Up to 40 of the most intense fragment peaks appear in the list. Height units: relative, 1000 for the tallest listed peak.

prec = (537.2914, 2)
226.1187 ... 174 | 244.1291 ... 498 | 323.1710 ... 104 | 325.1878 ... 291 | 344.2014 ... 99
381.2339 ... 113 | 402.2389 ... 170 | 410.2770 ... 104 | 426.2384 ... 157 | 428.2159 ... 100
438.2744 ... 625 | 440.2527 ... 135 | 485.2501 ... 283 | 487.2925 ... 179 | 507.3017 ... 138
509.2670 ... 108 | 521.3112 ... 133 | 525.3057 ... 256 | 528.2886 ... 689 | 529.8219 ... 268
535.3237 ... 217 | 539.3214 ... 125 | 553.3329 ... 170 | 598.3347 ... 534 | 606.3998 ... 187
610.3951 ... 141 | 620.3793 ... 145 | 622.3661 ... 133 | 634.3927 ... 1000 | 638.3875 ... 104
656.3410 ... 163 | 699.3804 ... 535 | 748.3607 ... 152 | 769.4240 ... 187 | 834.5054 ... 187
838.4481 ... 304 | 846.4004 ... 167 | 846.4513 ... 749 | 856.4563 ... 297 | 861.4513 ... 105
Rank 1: QVFTLFYR
Conf.: 0.99
Runners-up: none found
Modifications: none
Error: -2.2 ppm
Share of listed intensity explained: 27%
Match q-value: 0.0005
Measured neutral mass: 1072.568 Da
Stretches of unproven order: Q1-V2, F6-R8
Identified fragments:
485.2501 y3
528.2886 parent-H2O(2+)
598.3347 y4
699.3804 y5
846.4513 y6

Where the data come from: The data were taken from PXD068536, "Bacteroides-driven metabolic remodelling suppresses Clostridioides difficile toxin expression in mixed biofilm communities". The sample was taken from Phocaeicola dorei CL02T00C15. Experimental condition: strain: CL02T00C15; medium: SAB+ broth. Enzymatic digestion was performed using trypsin. The spectra were recorded on timsTOF Pro.